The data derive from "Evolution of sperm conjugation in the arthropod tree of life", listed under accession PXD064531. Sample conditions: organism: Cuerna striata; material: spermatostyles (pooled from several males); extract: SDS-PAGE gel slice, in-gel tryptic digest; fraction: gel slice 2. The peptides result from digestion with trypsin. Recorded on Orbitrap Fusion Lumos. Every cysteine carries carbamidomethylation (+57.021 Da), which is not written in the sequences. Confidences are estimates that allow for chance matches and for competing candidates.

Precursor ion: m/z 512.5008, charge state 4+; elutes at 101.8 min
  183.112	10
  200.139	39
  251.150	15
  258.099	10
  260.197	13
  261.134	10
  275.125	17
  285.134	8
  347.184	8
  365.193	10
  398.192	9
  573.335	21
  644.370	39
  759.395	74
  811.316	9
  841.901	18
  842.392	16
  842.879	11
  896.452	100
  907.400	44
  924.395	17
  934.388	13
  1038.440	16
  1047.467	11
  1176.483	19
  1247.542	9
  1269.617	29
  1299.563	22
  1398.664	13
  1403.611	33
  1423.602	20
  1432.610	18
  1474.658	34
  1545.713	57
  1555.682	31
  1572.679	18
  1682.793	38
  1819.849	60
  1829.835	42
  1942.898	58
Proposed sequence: NLHHFEEMLHDAANQLK
Match confidence: firm, 99%
Chemical formula: C89H135N27O27S
Theoretical neutral mass: 2045.9741 Da
Explained intensity: 61%
Backbone bonds with an ion: 11 of 16
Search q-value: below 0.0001
Protein match: DUF4795 domain-containing protein (g.27943, A0A1B6ENX7)
Peak labels:
a2: 200.139
internal-LH: 251.150
y2: 260.197
internal-HH: 275.125
internal-HF: 285.134
b3-H2O: 347.184
b3: 365.193
y5: 573.335
y6: 644.370
y7: 759.395
y14^2: 841.901
y8: 896.452
b7: 907.400
b8: 1038.440
y11: 1269.617
y12: 1398.664
b11: 1403.611
b12: 1474.658
y14: 1682.793
y15: 1819.849